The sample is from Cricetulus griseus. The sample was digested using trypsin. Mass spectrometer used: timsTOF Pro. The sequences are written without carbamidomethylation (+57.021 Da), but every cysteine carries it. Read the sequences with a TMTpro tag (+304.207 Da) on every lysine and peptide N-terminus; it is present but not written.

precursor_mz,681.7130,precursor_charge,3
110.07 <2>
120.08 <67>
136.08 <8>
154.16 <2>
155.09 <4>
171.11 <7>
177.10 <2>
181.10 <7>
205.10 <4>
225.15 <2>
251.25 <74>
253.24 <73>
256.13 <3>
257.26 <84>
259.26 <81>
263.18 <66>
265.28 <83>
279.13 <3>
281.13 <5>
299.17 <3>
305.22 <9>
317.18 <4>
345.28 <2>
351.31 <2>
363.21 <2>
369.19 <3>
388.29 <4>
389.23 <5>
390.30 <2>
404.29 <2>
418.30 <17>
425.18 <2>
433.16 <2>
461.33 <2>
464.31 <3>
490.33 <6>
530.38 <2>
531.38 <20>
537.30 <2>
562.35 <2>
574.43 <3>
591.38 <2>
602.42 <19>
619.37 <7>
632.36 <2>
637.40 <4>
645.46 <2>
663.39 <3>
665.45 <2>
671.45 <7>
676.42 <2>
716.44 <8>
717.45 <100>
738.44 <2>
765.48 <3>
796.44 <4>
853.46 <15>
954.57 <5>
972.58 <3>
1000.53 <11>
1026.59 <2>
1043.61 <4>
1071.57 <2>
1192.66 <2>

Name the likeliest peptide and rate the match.
1. LLADPTGAFGKETD	99%

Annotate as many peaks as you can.
- imm. F, 120.08
- tag ion, 305.22
- a1, 390.30
- b1, 418.30
- b2, 531.38
- a3, 574.43
- b3, 602.42
- internal GKE, 619.37
- internal FGK, 637.40
- b4, 717.45
- y4, 796.44
- y5, 853.46
- b7-H2O, 954.57
- b7, 972.58
- y6, 1000.53
- b8, 1043.61
- y7, 1071.57

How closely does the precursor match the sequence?
Calculation gives m/z 681.7133, hence an error of -0.5 ppm.

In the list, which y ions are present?
y4, y5, y6 and y7.

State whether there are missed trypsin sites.
1, after K11.